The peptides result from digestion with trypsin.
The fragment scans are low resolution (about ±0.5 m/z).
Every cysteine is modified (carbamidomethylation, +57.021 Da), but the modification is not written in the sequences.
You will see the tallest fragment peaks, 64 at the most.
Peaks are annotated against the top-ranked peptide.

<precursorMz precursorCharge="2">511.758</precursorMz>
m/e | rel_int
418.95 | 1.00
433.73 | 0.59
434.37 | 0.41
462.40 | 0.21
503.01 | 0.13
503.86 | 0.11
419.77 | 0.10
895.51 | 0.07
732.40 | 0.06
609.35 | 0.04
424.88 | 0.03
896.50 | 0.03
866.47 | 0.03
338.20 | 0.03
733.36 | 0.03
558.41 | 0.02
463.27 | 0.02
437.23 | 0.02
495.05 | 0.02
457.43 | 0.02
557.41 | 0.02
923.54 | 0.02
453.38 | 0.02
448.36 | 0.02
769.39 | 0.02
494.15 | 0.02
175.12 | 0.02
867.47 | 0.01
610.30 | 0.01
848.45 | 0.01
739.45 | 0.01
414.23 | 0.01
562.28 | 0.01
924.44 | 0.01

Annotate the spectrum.
y1 +R 175.12
y2 +Y 338.20
y3 +V 437.23
y5 +TA 609.35
y7 +PC 866.47
y7++ 433.73
y8++ +G 462.40
b4 414.23
a6 558.41
precursor-H2O++ 503.01
y5 M+1 610.30
y7 M+1 867.47

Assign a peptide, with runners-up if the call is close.
VGPCTAVYR (confidence 0.99)

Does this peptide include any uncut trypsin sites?
Zero missed sites.

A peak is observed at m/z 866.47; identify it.
That peak, m/z 866.47, is y7: the last 7 residues (PCTAVYR), charge 1+.

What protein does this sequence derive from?
Kazal-like domain-containing protein (CHLRE_14g632450v5, A0A2K3CYT0), residues 738 to 746.

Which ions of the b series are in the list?
b4.